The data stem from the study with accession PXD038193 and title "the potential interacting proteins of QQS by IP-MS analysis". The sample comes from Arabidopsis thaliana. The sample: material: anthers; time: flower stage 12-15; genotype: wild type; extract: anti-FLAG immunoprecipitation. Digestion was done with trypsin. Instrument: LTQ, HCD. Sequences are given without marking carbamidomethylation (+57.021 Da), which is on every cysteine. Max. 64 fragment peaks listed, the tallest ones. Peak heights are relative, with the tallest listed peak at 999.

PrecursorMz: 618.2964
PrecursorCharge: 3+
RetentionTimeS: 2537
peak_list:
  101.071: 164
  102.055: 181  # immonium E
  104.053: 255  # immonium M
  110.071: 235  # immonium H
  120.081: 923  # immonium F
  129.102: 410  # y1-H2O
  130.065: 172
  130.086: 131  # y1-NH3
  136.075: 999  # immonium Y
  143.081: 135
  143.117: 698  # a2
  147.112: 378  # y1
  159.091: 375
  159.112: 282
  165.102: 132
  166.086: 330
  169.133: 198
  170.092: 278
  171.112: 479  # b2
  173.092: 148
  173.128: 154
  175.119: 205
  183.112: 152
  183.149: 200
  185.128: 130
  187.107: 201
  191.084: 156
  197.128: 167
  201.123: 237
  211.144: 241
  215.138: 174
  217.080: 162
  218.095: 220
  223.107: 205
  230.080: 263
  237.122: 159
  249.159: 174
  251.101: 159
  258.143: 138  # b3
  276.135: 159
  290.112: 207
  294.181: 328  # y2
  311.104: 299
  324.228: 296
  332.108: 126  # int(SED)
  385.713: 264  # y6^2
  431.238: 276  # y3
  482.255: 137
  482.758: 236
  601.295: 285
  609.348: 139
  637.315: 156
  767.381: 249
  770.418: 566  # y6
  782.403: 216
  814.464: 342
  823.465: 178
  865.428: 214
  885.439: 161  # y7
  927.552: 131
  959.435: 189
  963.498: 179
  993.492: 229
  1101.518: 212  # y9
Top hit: LGSYLSMSEDPEIHFK - 0.99
Theoretical neutral mass: 1851.8713 Da
Mass error: -2.1 ppm
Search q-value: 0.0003
Observed mass: 1851.867 Da
Cleavage: one end was not made by the enzyme